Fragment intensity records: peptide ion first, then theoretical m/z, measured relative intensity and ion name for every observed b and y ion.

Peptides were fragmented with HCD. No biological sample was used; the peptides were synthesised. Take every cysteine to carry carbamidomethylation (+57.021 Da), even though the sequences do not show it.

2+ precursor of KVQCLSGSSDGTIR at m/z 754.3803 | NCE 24
m/z 175.1190, Int. 24 <y1>
m/z 228.1707, Int. 17 <b2>
m/z 356.2292, Int. 22 <b3>
m/z 446.2722, Int. 86 <y4>
m/z 561.2991, Int. 7 <y5>
m/z 629.3439, Int. 41 <b5>
m/z 640.7986, Int. 58 <y12++>
m/z 648.3311, Int. 9 <y6>
m/z 690.3328, Int. 29 <y13++>
m/z 716.3760, Int. 28 <b6>
m/z 735.3632, Int. 10 <y7>
m/z 792.3846, Int. 62 <y8>
m/z 860.4294, Int. 6 <b8>
m/z 879.4166, Int. 100 <y9>
m/z 992.5007, Int. 37 <y10>
m/z 1062.4884, Int. 75 <b10>
m/z 1152.5314, Int. 62 <y11>
m/z 1280.5900, Int. 54 <y12>
m/z 1333.6416, Int. 9 <b13>
m/z 1379.6583, Int. 19 <y13>

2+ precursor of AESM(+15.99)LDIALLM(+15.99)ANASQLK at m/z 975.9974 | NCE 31
m/z 147.1128, Int. 15 <y1>
m/z 201.0870, Int. 15 <b2>
m/z 260.1969, Int. 17 <y2>
m/z 288.1190, Int. 11 <b3>
m/z 435.1544, Int. 22 <b4>
m/z 475.2875, Int. 39 <y4>
m/z 546.3246, Int. 17 <y5>
m/z 548.2385, Int. 19 <b5>
m/z 660.3675, Int. 27 <y6>
m/z 663.2654, Int. 38 <b6>
m/z 731.4046, Int. 38 <y7>
m/z 776.3495, Int. 23 <b7>
m/z 847.3866, Int. 28 <b8>
m/z 878.4400, Int. 60 <y8>
m/z 960.4706, Int. 17 <b9>
m/z 991.5241, Int. 67 <y9>
m/z 1073.5547, Int. 7 <b10>
m/z 1104.6082, Int. 62 <y10>
m/z 1175.6453, Int. 100 <y11>
m/z 1288.7294, Int. 35 <y12>
m/z 1403.7562, Int. 41 <y13>
m/z 1516.8403, Int. 22 <y14>

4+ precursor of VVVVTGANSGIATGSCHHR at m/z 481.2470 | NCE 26
m/z 175.1190, Int. 8 <y1>
m/z 199.1441, Int. 66 <b2>
m/z 298.2125, Int. 17 <b3>
m/z 312.1779, Int. 9 <y2>
m/z 346.8348, Int. 1 <y9+++>
m/z 377.1641, Int. 15 <y6++>
m/z 394.8526, Int. 1 <y11+++>
m/z 397.2809, Int. 6 <b4>
m/z 427.6879, Int. 32 <y7++>
m/z 432.8669, Int. 1 <y12+++>
m/z 449.2368, Int. 6 <y3>
m/z 463.2065, Int. 100 <y8++>
m/z 498.3286, Int. 2 <b5>
m/z 509.2357, Int. 6 <y15+++>
m/z 519.7485, Int. 21 <y9++>
m/z 548.2593, Int. 55 <y10++>
m/z 555.3501, Int. 6 <b6>
m/z 583.2897, Int. 4 <b18+++>
m/z 591.7753, Int. 36 <y11++>
m/z 609.2674, Int. 4 <y4>
m/z 626.3872, Int. 7 <b7>
m/z 648.7968, Int. 21 <y12++>
m/z 684.3153, Int. 8 <y13++>
m/z 696.2994, Int. 4 <y5>
m/z 712.8260, Int. 18 <y14++>
m/z 740.4301, Int. 5 <b8>
m/z 753.3209, Int. 14 <y6>
m/z 763.3499, Int. 53 <y15++>
m/z 812.8841, Int. 7 <y16++>
m/z 854.3686, Int. 12 <y7>
m/z 884.4836, Int. 4 <b10>
m/z 925.4057, Int. 14 <y8>
m/z 1095.5112, Int. 1 <y10>

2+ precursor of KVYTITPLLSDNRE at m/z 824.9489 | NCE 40
m/z 148.0604, Int. 14 <y1>
m/z 228.1707, Int. 6 <b2>
m/z 304.1616, Int. 6 <y2>
m/z 391.2340, Int. 8 <b3>
m/z 418.2045, Int. 100 <y3>
m/z 492.2816, Int. 3 <b4>
m/z 620.2634, Int. 16 <y5>
m/z 733.3475, Int. 14 <y6>
m/z 846.4316, Int. 6 <y7>
m/z 943.4843, Int. 84 <y8>
m/z 1044.5320, Int. 41 <y9>
m/z 1157.6161, Int. 19 <y10>
m/z 1258.6637, Int. 17 <y11>
m/z 1421.7271, Int. 13 <y12>

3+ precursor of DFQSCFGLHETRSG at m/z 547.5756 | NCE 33
m/z 163.0713, Int. 20 <y2>
m/z 263.1026, Int. 35 <b2>
m/z 319.1725, Int. 11 <y3>
m/z 343.6645, Int. 23 <y6++>
m/z 391.1612, Int. 7 <b3>
m/z 420.2201, Int. 31 <y4>
m/z 428.7172, Int. 28 <y8++>
m/z 502.2514, Int. 40 <y9++>
m/z 549.2627, Int. 45 <y5>
m/z 582.2667, Int. 33 <y10++>
m/z 625.7828, Int. 100 <y11++>
m/z 686.3217, Int. 49 <y6>
m/z 689.8121, Int. 14 <y12++>
m/z 799.4057, Int. 9 <y7>
m/z 856.4272, Int. 29 <y8>

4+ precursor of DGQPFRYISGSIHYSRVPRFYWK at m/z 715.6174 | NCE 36
m/z 147.1128, Int. 16 <y1>
m/z 173.0557, Int. 19 <b2>
m/z 301.1143, Int. 9 <b3>
m/z 333.1921, Int. 2 <y2>
m/z 351.1719, Int. 2 <b6++>
m/z 432.7036, Int. 1 <b7++>
m/z 496.2554, Int. 1 <y3>
m/z 513.6053, Int. 4 <y11+++>
m/z 580.3107, Int. 2 <y13+++>
m/z 619.8433, Int. 2 <y9++>
m/z 628.3286, Int. 5 <y15+++>
m/z 643.3239, Int. 1 <y4>
m/z 701.3749, Int. 11 <y10++>
m/z 769.9044, Int. 12 <y11++>
m/z 772.4114, Int. 3 <y18+++>
m/z 821.4342, Int. 7 <y19+++>
m/z 826.4464, Int. 4 <y12++>
m/z 843.0925, Int. 2 <b21+++>
m/z 853.7851, Int. 100 <y20+++>
m/z 864.3999, Int. 6 <b7>
m/z 869.9625, Int. 4 <y13++>
m/z 896.4713, Int. 8 <y21+++>
m/z 896.4777, Int. 8 <y6>
m/z 898.4732, Int. 9 <y14++>
m/z 915.4785, Int. 4 <y22+++>
m/z 941.9892, Int. 22 <y15++>
m/z 995.5461, Int. 2 <y7>
m/z 998.5312, Int. 2 <y16++>
m/z 1080.0629, Int. 3 <y17++>
m/z 1208.5695, Int. 1 <b11>

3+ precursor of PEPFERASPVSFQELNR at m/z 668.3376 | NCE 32
m/z 175.1190, Int. 3 <y1>
m/z 227.1026, Int. 20 <b2>
m/z 289.1619, Int. 1 <y2>
m/z 402.2459, Int. 3 <y3>
m/z 457.7220, Int. 1 <b8++>
m/z 506.2484, Int. 1 <b9++>
m/z 531.2885, Int. 5 <y4>
m/z 545.2880, Int. 1 <y9++>
m/z 659.3471, Int. 6 <y5>
m/z 702.3731, Int. 2 <y12++>
m/z 766.8944, Int. 2 <y13++>
m/z 806.4155, Int. 4 <y6>
m/z 840.4286, Int. 4 <y14++>
m/z 888.9550, Int. 100 <y15++>
m/z 893.4476, Int. 10 <y7>
m/z 914.4366, Int. 2 <b8>
m/z 953.4763, Int. 7 <y16++>
m/z 992.5160, Int. 1 <y8>
m/z 1089.5687, Int. 2 <y9>
m/z 1110.5579, Int. 1 <b10>
m/z 1176.6007, Int. 1 <y10>
m/z 1247.6378, Int. 1 <y11>

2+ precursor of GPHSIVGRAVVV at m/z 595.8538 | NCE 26
m/z 118.0863, Int. 2 <y1>
m/z 155.0815, Int. 3 <b2>
m/z 217.1547, Int. 12 <y2>
m/z 292.1404, Int. 21 <b3>
m/z 379.1725, Int. 12 <b4>
m/z 402.7274, Int. 3 <b8++>
m/z 438.2459, Int. 14 <b9++>
m/z 487.7802, Int. 62 <b10++>
m/z 492.2565, Int. 12 <b5>
m/z 518.8167, Int. 100 <y10++>
m/z 537.3143, Int. 87 <b11++>
m/z 543.3613, Int. 2 <y5>
m/z 591.3250, Int. 12 <b6>
m/z 600.3828, Int. 22 <y6>
m/z 699.4512, Int. 38 <y7>
m/z 812.5353, Int. 23 <y8>
m/z 875.4846, Int. 3 <b9>
m/z 899.5673, Int. 51 <y9>
m/z 974.5530, Int. 19 <b10>
m/z 1036.6262, Int. 15 <y10>
m/z 1073.6215, Int. 2 <b11>

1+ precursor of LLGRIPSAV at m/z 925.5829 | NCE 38
m/z 118.0863, Int. 1 <y1>
m/z 189.1234, Int. 3 <y2>
m/z 227.1754, Int. 37 <b2>
m/z 276.1554, Int. 7 <y3>
m/z 284.1969, Int. 6 <b3>
m/z 373.2082, Int. 39 <y4>
m/z 440.2980, Int. 100 <b4>
m/z 486.2922, Int. 5 <y5>
m/z 553.3820, Int. 12 <b5>
m/z 642.3933, Int. 3 <y6>
m/z 699.4148, Int. 4 <y7>
m/z 737.4669, Int. 3 <b7>
m/z 808.5040, Int. 4 <b8>
m/z 812.4988, Int. 2 <y8>

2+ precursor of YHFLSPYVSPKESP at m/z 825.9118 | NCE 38
m/z 116.0706, Int. 11 <y1>
m/z 203.1026, Int. 5 <y2>
m/z 301.1295, Int. 100 <b2>
m/z 448.1979, Int. 50 <b3>
m/z 460.2402, Int. 7 <y4>
m/z 557.2930, Int. 13 <y5>
m/z 561.2820, Int. 5 <b4>
m/z 644.3250, Int. 4 <y6>
m/z 648.3140, Int. 7 <b5>
m/z 908.4301, Int. 4 <b7>
m/z 1003.5095, Int. 4 <y9>

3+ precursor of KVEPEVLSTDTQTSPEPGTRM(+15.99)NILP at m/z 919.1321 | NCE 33
m/z 116.0706, Int. 100 <y1>
m/z 228.1707, Int. 3 <b2>
m/z 229.1547, Int. 37 <y2>
m/z 357.2133, Int. 35 <b3>
m/z 441.7502, Int. 4 <b8++>
m/z 454.2660, Int. 3 <b4>
m/z 507.7737, Int. 6 <y9++>
m/z 583.3086, Int. 9 <b5>
m/z 600.3113, Int. 8 <b11++>
m/z 664.3406, Int. 5 <b12++>
m/z 682.3770, Int. 31 <b6>
m/z 714.8612, Int. 5 <y13++>
m/z 714.8644, Int. 5 <b13++>
m/z 795.4611, Int. 30 <b7>
m/z 871.4282, Int. 5 <b16++>
m/z 882.4931, Int. 11 <b8>
m/z 983.5408, Int. 8 <b9>
m/z 1014.5401, Int. 18 <y9>
m/z 1098.5677, Int. 18 <b10>
m/z 1199.6154, Int. 8 <b11>
m/z 1207.5789, Int. 5 <b22++>
m/z 1240.6354, Int. 15 <y11>
m/z 1264.6129, Int. 5 <y23++>
m/z 1327.6675, Int. 8 <y12>
m/z 1327.6740, Int. 8 <b12>
m/z 1428.7151, Int. 4 <y13>
m/z 1428.7217, Int. 4 <b13>

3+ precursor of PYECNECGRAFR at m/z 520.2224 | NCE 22
m/z 175.1190, Int. 1 <y1>
m/z 261.1234, Int. 22 <b2>
m/z 275.1664, Int. 1 <y4++>
m/z 383.6925, Int. 5 <y6++>
m/z 390.1660, Int. 8 <b3>
m/z 448.2138, Int. 2 <y7++>
m/z 505.2353, Int. 6 <y8++>
m/z 550.1966, Int. 1 <b4>
m/z 585.2505, Int. 25 <y9++>
m/z 649.7719, Int. 100 <y10++>
m/z 731.3035, Int. 62 <y11++>
m/z 793.2821, Int. 1 <b6>

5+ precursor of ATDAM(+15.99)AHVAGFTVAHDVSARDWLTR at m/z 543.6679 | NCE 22
m/z 173.0921, Int. 100 <b2>
m/z 175.1190, Int. 6 <y1>
m/z 288.1190, Int. 6 <b3>
m/z 452.5653, Int. 14 <y11+++>
m/z 476.2444, Int. 10 <y12+++>
m/z 509.2672, Int. 9 <y13+++>
m/z 542.9498, Int. 4 <y14+++>
m/z 552.3015, Int. 13 <y9++>
m/z 609.8149, Int. 11 <y10++>
m/z 610.9797, Int. 10 <y16+++>
m/z 634.6588, Int. 17 <y17+++>
m/z 667.6815, Int. 9 <y18+++>
m/z 678.3444, Int. 17 <y11++>
m/z 713.8629, Int. 13 <y12++>
m/z 737.0469, Int. 6 <y20+++>